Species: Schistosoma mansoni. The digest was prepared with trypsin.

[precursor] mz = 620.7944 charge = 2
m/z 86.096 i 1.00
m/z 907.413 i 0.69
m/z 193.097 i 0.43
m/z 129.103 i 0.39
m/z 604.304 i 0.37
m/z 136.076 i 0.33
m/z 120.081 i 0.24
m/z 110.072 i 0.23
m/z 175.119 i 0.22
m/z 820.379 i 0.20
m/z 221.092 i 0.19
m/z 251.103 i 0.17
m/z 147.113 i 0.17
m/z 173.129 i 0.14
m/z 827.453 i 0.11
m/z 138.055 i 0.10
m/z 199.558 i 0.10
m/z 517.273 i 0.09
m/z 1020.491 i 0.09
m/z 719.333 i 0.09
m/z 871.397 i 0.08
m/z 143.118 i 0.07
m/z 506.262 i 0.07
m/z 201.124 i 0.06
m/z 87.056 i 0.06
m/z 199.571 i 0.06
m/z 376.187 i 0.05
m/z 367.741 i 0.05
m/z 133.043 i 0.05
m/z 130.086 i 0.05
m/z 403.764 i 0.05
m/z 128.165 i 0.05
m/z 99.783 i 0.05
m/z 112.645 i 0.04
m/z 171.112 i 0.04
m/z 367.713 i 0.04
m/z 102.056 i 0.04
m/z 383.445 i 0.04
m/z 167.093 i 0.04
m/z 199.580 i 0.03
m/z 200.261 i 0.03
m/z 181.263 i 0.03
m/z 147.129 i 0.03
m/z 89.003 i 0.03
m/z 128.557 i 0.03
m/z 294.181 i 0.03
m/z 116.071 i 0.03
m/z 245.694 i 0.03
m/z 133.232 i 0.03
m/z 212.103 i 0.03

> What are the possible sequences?
GYLSTDSGLGDR
Match confidence: very strong
Other possibilities: none close

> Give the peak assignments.
imm L/I = 86.096, imm Y = 136.076, internal GL-CO = 143.118, internal GL = 171.112, internal LS-CO = 173.129, y1 = 175.119, a2 = 193.097, internal LS = 201.124, b2 = 221.092, y5 = 517.273, y6 = 604.304, y7 = 719.333, y8 = 820.379, y9 = 907.413, y10 = 1020.491